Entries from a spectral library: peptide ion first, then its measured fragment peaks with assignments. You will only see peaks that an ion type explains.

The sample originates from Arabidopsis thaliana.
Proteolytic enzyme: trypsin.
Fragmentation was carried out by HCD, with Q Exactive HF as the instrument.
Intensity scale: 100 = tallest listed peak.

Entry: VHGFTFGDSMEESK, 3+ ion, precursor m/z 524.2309
102.056 7 imm(E)
104.053 6 imm(M)
110.072 10 imm(H)
120.081 100 imm(F)
129.102 18 y1-18
147.113 8 y1
216.135 3 y2-18
234.145 24 y2
237.135 21 b2
294.155 7 b3
336.168 3 b6-18^2
345.177 9 b6^2
363.188 9 y3
441.222 12 b4
474.220 11 y4-18
492.231 29 y4
542.270 27 b5
623.272 20 y5
689.338 7 b6
710.303 28 y6
746.359 3 b7
825.328 11 y7
861.384 6 b8
864.340 8 y8-18
882.352 28 y8
Est. probability: 0.99

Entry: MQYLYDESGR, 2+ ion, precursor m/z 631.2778
102.055 5 imm(E)
104.053 51 imm(M)
136.076 43 imm(Y)
175.118 16 y1
232.113 6 a2
243.080 22 b2-17
249.162 5 internal-YL-28
260.106 86 b2
277.155 5 internal-YL
292.128 6 internal-QY
319.171 6 y3
423.169 20 b3
448.216 23 y4
556.754 6 y9-18^2
563.242 24 y5
726.305 58 y6
839.387 45 y7
1002.451 100 y8
1130.519 7 y9
Est. probability: 0.99

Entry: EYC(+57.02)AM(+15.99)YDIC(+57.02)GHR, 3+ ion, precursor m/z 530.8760
102.056 17 a1
110.072 20 imm(H)
133.043 53 imm(C(cam))
136.076 100 imm(Y)
175.119 45 y1
265.119 53 y4^2
369.199 21 y3
460.703 12 y7^2
529.231 64 y4
642.313 18 y5
740.316 16 y6-17
757.342 23 y6
Est. probability: 0.99

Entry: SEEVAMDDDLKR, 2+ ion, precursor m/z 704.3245
143.117 3 internal-VA-28
171.112 2 internal-VA
175.119 18 y1
189.087 28 a2
201.123 8 internal-EV-28
217.082 75 b2
229.118 6 internal-EV
259.092 3 internal-EE
303.213 2 y2
328.115 3 b3-18
344.146 3 internal-DDL
346.125 88 b3
416.296 7 y3
417.197 11 a4
427.182 3 b4-18
445.192 22 b4
446.710 3 y7^2
482.232 9 y8^2
498.218 3 b5-18
516.231 12 b5
531.323 8 y4
531.765 9 y9^2
587.285 11 y10-18^2
596.286 10 y10^2
646.352 15 y5
761.378 29 y6
892.419 52 y7
963.456 100 y8
1062.525 24 y9
1191.576 14 y10
Est. probability: 0.99

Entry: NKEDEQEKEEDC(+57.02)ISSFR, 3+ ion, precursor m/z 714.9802
175.118 22 y1
225.135 10 b2-18
226.118 71 b2-17
243.145 48 b2
245.076 14 internal-ED
322.188 6 y2
354.177 15 b3-18
355.162 5 b3-17
372.188 36 b3
409.219 19 y3
487.214 24 b4
496.251 90 y4
557.243 13 b9-17^2
565.752 13 b9^2
609.334 36 y5
616.265 11 b5
630.273 19 b10^2
635.789 16 y10^2
676.965 22 y16^3
687.785 26 b11^2
700.311 13 y11^2
708.977 7 prec-18^3
709.305 65 prec-17^3
744.323 6 b6
755.333 7 y12-18^2
764.337 6 y12^2
767.811 6 b12^2
769.368 67 y6
819.851 6 y13-18^2
828.868 25 y13^2
856.340 12 b7-17
873.361 21 b7
877.861 6 y14-17^2
884.396 41 y7
886.376 62 y14^2
941.898 27 y15-18^2
942.385 22 y15-17^2
950.897 100 y15^2
1013.439 47 y8
1142.488 40 y9
1270.576 12 y10
Est. probability: 0.99